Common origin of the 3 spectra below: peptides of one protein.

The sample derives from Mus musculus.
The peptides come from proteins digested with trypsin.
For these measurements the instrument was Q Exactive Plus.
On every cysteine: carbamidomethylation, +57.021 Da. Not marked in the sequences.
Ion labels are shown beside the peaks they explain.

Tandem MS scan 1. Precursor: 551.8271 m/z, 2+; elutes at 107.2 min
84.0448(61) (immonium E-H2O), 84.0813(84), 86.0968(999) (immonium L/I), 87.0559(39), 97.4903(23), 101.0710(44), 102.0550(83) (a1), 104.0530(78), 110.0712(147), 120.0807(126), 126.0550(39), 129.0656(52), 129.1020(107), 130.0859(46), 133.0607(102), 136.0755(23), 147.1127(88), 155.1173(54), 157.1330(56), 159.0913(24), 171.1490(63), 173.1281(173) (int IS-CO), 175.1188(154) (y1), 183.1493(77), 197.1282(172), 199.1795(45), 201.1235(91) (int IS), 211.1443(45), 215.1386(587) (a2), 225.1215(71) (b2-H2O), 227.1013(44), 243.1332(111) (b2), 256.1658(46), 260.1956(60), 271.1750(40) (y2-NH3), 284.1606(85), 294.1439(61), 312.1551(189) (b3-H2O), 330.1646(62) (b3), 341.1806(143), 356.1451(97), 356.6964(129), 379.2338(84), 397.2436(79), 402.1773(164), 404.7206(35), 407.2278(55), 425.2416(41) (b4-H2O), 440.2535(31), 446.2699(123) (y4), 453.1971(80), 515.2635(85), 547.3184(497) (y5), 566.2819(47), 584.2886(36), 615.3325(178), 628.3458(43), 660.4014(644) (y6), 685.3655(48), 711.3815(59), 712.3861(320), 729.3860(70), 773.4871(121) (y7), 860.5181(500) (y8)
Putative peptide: EISIITSALR
Confidence: 0.99

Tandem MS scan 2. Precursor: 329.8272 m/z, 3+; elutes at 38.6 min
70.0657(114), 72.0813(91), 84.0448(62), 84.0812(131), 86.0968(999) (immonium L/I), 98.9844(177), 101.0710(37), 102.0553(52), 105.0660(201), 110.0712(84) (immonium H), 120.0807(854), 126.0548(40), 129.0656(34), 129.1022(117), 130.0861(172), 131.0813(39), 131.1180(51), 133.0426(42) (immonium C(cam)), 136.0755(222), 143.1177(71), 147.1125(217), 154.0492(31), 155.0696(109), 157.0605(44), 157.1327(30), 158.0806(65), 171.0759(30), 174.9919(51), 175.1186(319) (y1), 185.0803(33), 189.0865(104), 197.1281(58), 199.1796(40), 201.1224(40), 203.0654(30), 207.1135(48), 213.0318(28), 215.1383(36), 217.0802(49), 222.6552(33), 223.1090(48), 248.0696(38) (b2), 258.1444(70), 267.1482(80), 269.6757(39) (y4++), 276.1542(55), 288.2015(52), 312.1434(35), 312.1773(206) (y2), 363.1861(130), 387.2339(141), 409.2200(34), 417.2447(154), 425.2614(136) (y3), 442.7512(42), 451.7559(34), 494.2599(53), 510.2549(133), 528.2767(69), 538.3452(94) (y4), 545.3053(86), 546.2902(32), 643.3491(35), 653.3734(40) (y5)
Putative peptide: SCSDLLHR
Confidence: 0.99

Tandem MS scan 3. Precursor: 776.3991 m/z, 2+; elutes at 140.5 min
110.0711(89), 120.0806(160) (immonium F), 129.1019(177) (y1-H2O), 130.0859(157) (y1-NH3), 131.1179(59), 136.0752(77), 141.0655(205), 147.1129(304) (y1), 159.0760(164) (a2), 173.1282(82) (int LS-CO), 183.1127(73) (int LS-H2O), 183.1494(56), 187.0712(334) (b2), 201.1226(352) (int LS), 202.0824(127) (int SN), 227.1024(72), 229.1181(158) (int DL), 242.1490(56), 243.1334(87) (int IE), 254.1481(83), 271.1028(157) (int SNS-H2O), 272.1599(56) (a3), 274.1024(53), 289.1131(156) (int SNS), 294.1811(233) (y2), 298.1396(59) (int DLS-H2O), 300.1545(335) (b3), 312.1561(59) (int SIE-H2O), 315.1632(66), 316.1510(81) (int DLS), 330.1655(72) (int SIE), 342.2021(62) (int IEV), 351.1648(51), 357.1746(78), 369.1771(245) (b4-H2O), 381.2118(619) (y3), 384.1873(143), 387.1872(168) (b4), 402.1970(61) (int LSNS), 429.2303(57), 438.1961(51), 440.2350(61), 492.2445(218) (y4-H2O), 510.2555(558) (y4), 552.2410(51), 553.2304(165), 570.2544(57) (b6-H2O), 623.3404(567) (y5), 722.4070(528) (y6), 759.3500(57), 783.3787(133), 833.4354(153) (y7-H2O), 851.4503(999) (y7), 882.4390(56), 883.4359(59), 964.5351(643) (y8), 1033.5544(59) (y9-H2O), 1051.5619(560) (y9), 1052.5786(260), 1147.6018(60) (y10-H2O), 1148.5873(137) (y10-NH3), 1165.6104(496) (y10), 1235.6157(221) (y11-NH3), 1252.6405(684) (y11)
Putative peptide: ADLSNSIEVLESFK
Confidence: 0.99

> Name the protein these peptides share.
Integrator complex subunit 10 (Ints10, Q8K2A7).

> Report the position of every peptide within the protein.
EISIITSALR (79-88), SCSDLLHR (280-287), ADLSNSIEVLESFK (401-414).

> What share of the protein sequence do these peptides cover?
The sequence coverage is 32 of 710 residues, equal to 5%.